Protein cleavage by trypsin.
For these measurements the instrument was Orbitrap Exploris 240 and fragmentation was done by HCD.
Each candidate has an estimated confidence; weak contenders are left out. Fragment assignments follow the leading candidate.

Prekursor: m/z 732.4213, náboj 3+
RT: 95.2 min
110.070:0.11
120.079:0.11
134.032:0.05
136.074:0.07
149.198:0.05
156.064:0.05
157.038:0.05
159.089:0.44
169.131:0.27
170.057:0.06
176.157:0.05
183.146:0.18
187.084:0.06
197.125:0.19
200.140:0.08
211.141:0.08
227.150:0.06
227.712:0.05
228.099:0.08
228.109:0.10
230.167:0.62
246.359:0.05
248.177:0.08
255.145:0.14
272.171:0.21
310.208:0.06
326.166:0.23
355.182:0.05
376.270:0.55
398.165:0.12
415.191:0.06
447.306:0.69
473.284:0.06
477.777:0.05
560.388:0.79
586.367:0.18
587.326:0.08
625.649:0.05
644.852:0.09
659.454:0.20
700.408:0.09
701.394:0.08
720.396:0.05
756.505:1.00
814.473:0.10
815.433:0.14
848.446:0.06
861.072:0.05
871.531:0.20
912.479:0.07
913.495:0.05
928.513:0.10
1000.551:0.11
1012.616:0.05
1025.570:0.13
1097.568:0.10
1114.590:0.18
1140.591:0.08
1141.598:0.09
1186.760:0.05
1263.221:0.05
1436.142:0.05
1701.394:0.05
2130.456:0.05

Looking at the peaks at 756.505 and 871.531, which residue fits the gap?
It works out to 115.026, which fits aspartate (D) (residue mass 115.027).

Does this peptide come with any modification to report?
Yes - a TMT 6/10/11-plex tag on K5 and a TMT 6/10/11-plex tag on K15.

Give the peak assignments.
{"y1 +K(+229.16)": 376.270, "y2 +A": 447.306, "y3 +L": 560.388, "y4 +V": 659.454, "y5 +P": 756.505, "y6 +D": 871.531, "b3 +WLD": 415.191, "b6 +LK(+229.16)D": 1000.551, "b7 +N": 1114.590, "b7-NH3": 1097.568, "a2": 272.171, "PV-CO internal": 169.131, "PL-CO internal": 183.146, "PV internal": 197.125, "PL internal": 211.141, "PVL internal": 310.208, "PLD internal": 326.166, "K(+229.16)D internal": 473.284, "DLK(+229.16) internal": 586.367, "K(+229.16)DN internal": 587.326, "LK(+229.16)DN internal": 700.408, "DLK(+229.16)D internal": 701.394, "W immonium": 159.089, "intact tag": 230.167}

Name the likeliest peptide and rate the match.
- WLDLK(+229.16)DNPLDPVLAK(+229.16) (firm, 99%)

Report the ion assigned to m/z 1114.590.
m/z 1114.590 corresponds to b7, i.e. the first 7 residues (WLDLKDN), charge 1+.

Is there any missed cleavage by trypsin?
The count is 1, after K5.

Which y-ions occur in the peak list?
y1, y2, y3, y4, y5 and y6.

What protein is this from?
Leucine-rich repeat-containing protein 59 (Lrrc59, Q922Q8), residues 112 to 126.